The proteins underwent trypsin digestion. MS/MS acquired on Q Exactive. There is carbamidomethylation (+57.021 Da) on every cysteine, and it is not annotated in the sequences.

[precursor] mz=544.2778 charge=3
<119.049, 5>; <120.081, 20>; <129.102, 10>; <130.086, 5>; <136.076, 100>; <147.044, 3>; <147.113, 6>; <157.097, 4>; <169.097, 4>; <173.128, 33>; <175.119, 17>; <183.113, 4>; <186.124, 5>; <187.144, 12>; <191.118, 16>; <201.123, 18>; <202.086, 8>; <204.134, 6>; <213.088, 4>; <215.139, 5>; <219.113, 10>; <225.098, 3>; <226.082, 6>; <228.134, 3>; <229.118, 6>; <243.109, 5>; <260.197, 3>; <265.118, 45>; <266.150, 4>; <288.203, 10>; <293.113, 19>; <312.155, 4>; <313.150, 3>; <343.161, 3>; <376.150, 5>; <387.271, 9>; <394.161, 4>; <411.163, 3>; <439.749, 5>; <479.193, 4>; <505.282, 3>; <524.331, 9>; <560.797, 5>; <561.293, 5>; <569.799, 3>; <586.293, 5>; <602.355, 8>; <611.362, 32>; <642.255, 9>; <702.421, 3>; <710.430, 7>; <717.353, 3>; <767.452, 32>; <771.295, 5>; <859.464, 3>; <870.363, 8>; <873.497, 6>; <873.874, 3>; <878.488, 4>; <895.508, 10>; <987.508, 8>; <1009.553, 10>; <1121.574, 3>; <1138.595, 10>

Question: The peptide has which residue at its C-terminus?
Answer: R, arginine.

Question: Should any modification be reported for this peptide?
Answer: No.

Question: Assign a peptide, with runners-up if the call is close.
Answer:
  YETVENQGVSHVLR (high)

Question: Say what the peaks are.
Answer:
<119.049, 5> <unknown>; <120.081, 20> <unknown>; <129.102, 10> <internal GV-CO>; <130.086, 5> <unknown>; <136.076, 100> <imm(Y)>; <147.044, 3> <unknown>; <147.113, 6> <unknown>; <157.097, 4> <internal GV>; <169.097, 4> <unknown>; <173.128, 33> <internal TV-CO>; <175.119, 17> <y1>; <183.113, 4> <internal TV-H2O>; <186.124, 5> <unknown>; <187.144, 12> <unknown>; <191.118, 16> <unknown>; <201.123, 18> <internal TV>; <202.086, 8> <unknown>; <204.134, 6> <unknown>; <213.088, 4> <unknown>; <215.139, 5> <unknown>; <219.113, 10> <unknown>; <225.098, 3> <internal SH>; <226.082, 6> <unknown>; <228.134, 3> <unknown>; <229.118, 6> <internal VE>; <243.109, 5> <internal NQ>; <260.197, 3> <unknown>; <265.118, 45> <a2>; <266.150, 4> <unknown>; <288.203, 10> <y2>; <293.113, 19> <b2>; <312.155, 4> <unknown>; <313.150, 3> <unknown>; <343.161, 3> <internal VEN>; <376.150, 5> <b3-H2O>; <387.271, 9> <y3>; <394.161, 4> <b3>; <411.163, 3> <unknown>; <439.749, 5> <y8-NH3++>; <479.193, 4> <unknown>; <505.282, 3> <y9++>; <524.331, 9> <y4>; <560.797, 5> <y10-H2O++>; <561.293, 5> <y10-NH3++>; <569.799, 3> <y10++>; <586.293, 5> <unknown>; <602.355, 8> <unknown>; <611.362, 32> <y5>; <642.255, 9> <unknown>; <702.421, 3> <unknown>; <710.430, 7> <y6>; <717.353, 3> <unknown>; <767.452, 32> <y7>; <771.295, 5> <unknown>; <859.464, 3> <unknown>; <870.363, 8> <unknown>; <873.497, 6> <unknown>; <873.874, 3> <unknown>; <878.488, 4> <y8-NH3>; <895.508, 10> <y8>; <987.508, 8> <unknown>; <1009.553, 10> <y9>; <1121.574, 3> <y10-NH3>; <1138.595, 10> <y10>